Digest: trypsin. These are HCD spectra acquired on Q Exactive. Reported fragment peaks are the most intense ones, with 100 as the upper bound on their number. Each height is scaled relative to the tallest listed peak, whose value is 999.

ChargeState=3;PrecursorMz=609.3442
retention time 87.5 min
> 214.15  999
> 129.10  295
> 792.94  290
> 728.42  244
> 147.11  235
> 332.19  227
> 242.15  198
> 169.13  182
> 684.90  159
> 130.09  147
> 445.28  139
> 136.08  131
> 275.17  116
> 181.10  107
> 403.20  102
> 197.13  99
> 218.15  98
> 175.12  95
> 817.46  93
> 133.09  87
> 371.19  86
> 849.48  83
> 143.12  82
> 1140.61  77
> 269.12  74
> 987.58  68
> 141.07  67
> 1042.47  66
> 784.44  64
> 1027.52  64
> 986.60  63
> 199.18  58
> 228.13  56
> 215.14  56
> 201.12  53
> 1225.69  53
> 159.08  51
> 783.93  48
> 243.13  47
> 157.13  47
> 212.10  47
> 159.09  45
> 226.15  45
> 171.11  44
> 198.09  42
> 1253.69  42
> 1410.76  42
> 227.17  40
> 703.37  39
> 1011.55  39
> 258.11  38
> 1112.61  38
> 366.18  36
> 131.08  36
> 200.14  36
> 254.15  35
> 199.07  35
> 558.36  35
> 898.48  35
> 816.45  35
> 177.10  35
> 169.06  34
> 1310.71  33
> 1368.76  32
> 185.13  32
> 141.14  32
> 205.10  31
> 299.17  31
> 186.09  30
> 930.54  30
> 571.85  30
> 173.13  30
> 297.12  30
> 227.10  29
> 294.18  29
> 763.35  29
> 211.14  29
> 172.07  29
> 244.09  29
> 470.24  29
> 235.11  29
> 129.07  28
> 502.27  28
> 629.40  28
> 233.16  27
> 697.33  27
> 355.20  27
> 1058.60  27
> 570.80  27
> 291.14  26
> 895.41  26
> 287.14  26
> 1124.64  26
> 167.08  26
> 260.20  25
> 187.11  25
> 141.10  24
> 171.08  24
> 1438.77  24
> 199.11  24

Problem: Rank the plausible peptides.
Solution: [+57.0215]-ALESPERPFLAILGGAK (confidence 90%)

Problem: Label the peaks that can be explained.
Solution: 214.15 [a2], 129.10 [y1-H2O], 792.94 [y15++], 728.42 [y14++], 147.11 [y1], 332.19 [y4], 242.15 [b2], 684.90 [y13++], 130.09 [y1-NH3], 445.28 [y5], 275.17 [y3], 218.15 [y2], 371.19 [b3], 849.48 [y16++], 143.12 [LG-CO internal], 784.44 [y15-H2O++ iso1], 986.60 [y10], 199.18 [IL-CO internal], 228.13 [LGG internal], 215.14 [LE-CO internal], 201.12 [y2-NH3], 783.93 [y15-H2O++], 243.13 [LE internal], 157.13 [LA-CO internal], 171.11 [LG internal], 227.17 [IL internal], 200.14 [y2-H2O], 558.36 [y6], 185.13 [LA internal], 299.17 [LGGA internal], 186.09 [GGA internal], 571.85 [y11++], 227.10 [PE internal], 470.24 [SPER internal], 129.07 [b1], 629.40 [y7], 199.11 [PE-CO internal]

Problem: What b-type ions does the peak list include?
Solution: b1, b2 and b3.

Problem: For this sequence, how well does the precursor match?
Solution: The calculated m/z is 609.3439, so the error is +0.5 ppm.

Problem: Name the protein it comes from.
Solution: Phosphoglycerate kinase 1 (PGK1, P00558), residues 200 to 216.